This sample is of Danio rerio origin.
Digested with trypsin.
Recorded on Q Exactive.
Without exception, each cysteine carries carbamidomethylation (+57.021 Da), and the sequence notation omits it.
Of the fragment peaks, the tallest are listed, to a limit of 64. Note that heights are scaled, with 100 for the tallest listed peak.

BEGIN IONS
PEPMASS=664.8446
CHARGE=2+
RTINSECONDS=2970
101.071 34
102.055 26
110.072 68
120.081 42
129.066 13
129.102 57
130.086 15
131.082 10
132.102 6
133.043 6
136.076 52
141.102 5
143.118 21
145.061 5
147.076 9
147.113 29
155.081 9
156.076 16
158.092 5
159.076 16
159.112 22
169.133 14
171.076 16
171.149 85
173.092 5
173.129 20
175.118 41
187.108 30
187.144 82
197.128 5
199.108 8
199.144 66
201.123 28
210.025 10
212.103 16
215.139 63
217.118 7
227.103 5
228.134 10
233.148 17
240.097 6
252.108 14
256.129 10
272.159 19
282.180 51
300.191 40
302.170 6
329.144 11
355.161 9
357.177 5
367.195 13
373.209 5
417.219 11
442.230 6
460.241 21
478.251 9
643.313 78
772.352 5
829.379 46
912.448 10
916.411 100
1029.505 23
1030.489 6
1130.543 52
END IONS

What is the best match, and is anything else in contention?
VVTISGEPEQNR (almost certain)

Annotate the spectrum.
* 101.071 = immonium Q
* 102.055 = immonium E
* 158.092 = y1-NH3
* 171.149 = a2
* 175.118 = y1
* 199.144 = b2
* 282.180 = b3-H2O
* 300.191 = b3
* 302.170 = TIS internal
* 355.161 = PEQ internal
* 417.219 = y3
* 643.313 = y5
* 772.352 = y6
* 829.379 = y7
* 916.411 = y8
* 1130.543 = y10

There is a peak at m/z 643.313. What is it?
Ion y5 is the peak at m/z 643.313: the last 5 residues (PEQNR), charge 1+.

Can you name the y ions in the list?
y1, y3, y5, y6, y7, y8 and y10.